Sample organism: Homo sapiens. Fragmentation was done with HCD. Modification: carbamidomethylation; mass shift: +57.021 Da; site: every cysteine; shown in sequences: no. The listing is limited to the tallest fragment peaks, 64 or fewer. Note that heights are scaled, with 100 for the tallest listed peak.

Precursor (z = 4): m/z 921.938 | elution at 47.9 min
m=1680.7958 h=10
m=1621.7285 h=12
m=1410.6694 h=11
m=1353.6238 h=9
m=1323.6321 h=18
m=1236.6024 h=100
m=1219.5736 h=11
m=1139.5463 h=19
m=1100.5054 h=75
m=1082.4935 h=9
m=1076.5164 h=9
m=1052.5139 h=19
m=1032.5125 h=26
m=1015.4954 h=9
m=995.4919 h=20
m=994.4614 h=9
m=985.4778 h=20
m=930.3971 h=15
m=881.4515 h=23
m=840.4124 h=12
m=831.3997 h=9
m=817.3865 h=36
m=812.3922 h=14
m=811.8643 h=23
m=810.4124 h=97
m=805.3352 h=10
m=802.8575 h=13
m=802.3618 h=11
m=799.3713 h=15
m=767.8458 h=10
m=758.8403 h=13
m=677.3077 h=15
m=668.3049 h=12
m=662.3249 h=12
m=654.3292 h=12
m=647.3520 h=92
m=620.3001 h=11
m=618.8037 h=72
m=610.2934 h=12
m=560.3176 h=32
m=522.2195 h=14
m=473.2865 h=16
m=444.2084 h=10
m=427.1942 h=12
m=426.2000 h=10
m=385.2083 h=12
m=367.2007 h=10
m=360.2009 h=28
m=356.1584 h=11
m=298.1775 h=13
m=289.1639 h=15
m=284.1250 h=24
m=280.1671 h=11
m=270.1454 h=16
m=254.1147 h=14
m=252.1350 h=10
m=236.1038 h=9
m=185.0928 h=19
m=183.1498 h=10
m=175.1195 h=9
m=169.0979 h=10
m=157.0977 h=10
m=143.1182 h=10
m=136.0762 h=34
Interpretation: GIGTSHTYPADPSSYSPLSSPATSSPSGNAYSSLANR - high
Modifications: none
Elemental formula: C157H238N44O59
Theoretical neutral mass: 3683.6976 Da
Bond coverage: 21 of 36
Protein: Aryl hydrocarbon receptor nuclear translocator 2 (ARNT2, Q9HBZ2)
Protein positions: 599-635
Species: Homo sapiens
Measured neutral mass: 3683.723 Da
Labelled peaks:
136.0762 imm Y
143.1182 a2
157.0977 internal PS-28
169.0979 internal PA
175.1195 y1
185.0928 internal PS
252.1350 internal PAT-18
270.1454 internal PAT
280.1671 internal SPL-18
284.1250 internal PAD
289.1639 y2
298.1775 internal SPL
356.1584 internal PSGN
360.2009 y3
385.2083 internal SPLS
427.1942 internal TSHT
444.2084 internal PATSS
473.2865 y4
522.2195 internal PSSYS
560.3176 y5
610.2934 y12-17^2
618.8037 y12^2
647.3520 y6
654.3292 b7
662.3249 y13^2
677.3077 b14-18^2
758.8403 b15-18^2
767.8458 b15^2
799.3713 b8-18
802.3618 b16-18^2
802.8575 b16-18^2 13C
810.4124 y7
817.3865 b8
831.3997 y17-18^2
840.4124 y17^2
881.4515 y8
985.4778 b10
994.4614 b20-18^2
995.4919 y9
1032.5125 y21^2
1052.5139 y10
1082.4935 b11-18
1100.5054 b11
1139.5463 y11
1219.5736 y12-17
1236.6024 y12
1323.6321 y13
1353.6238 b14-18
1410.6694 y14
1621.7285 b16